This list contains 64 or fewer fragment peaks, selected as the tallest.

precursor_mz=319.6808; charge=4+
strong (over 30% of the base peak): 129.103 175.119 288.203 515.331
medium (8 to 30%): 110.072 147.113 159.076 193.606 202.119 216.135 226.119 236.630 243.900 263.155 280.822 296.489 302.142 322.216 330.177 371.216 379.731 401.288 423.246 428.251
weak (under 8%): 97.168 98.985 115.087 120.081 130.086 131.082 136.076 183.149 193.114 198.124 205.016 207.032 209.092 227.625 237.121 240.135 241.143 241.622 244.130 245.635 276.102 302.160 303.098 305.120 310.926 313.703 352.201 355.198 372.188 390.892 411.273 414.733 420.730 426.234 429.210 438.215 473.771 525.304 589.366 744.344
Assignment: SKNTSDKNIIR [secure, 99%]
Mods: none
Chemical formula: C52H94N18O19
Calculated monoisotopic mass: 1274.6943 Da
Precursor mass error: -0.1 ppm
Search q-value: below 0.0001
Protein: Protein unc-13 homolog 4B (stac, Q9VBY8)
Protein's organism: Drosophila melanogaster
Precursor neutral mass: 1274.694 Da
Order taken from the database: S1-K2
Fragment assignments: 175.119 y1+, 198.124 b2-H2O+, 216.135 b2+, 244.130 internal DK, 288.203 y2+, 313.703 y5-NH3++, 322.216 y5++, 330.177 b3+, 371.216 y6-NH3++, 372.188 b7-H2O++, 379.731 y6++, 401.288 y3+, 414.733 y7-NH3++, 423.246 y7++, 429.210 b8-H2O++, 438.215 b8++, 473.771 y8++, 515.331 y4+

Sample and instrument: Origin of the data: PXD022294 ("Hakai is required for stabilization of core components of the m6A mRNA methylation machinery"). Derived from Drosophila melanogaster. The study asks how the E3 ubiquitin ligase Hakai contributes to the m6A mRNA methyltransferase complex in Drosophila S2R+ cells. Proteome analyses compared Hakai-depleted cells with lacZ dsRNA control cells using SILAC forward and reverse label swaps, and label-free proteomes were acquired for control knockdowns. Conditions of this sample: strain: S2R+; material: cells; genotype: control knockdown (lacZ dsRNA). enzyme=trypsin. Acquired on Q Exactive Plus with HCD.